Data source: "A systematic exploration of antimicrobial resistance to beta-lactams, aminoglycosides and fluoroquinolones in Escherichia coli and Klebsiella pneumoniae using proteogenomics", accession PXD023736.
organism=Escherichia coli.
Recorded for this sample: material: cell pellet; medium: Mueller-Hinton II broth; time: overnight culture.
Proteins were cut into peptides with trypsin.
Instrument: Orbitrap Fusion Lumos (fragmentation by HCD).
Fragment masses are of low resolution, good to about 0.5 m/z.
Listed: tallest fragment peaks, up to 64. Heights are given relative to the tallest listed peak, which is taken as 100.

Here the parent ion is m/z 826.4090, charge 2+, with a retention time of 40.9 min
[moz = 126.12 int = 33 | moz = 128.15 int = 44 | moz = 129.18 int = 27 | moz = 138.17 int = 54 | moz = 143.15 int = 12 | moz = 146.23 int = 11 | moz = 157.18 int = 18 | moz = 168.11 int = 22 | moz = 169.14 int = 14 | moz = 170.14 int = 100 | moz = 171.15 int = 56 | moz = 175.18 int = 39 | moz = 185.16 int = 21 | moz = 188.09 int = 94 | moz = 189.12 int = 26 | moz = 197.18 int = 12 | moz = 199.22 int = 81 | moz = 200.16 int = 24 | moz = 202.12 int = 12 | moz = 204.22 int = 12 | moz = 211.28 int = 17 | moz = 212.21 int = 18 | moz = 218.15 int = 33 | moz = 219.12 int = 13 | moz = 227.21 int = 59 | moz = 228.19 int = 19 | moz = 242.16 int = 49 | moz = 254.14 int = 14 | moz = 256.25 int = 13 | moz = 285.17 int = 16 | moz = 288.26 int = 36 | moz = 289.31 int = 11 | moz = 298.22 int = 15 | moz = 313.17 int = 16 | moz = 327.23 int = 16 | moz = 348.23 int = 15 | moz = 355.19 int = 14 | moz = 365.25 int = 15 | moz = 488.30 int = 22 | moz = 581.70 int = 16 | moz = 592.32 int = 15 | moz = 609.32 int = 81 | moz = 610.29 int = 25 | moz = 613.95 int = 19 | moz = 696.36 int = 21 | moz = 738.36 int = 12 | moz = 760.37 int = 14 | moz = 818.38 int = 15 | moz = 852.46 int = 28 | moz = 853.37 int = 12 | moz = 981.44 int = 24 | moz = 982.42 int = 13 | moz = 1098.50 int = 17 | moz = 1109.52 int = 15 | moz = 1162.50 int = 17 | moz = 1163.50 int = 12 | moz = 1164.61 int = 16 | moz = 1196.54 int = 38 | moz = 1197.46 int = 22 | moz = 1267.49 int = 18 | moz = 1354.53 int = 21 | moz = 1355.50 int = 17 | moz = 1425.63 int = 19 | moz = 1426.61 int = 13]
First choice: LLASASQENEPFW(+3.99)R
Conf.: 0.90
Monoisotopic mass: 1650.8002 Da
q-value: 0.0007
Protein: Peptidase B (pepB, P58473)
Protein positions: 331-344
Measured neutral mass: 1650.803 Da
Ions assigned:
mz,ion
609.32,y4
199.22,a2
227.21,b2
175.18,y1
1196.54,y9
852.46,y6
610.29,y4 M+1
981.44,y7
1197.46,y9 M+1
1354.53,y11
1425.63,y12
157.18,y1-H2O
1267.49,y10
1355.50,y11 M+1
298.22,b3
348.23,y2-NH3
592.32,y4-NH3
365.25,y2
1109.52,y8
982.42,y7 M+1
1426.61,y12 M+1
738.36,y5
853.37,y6 M+1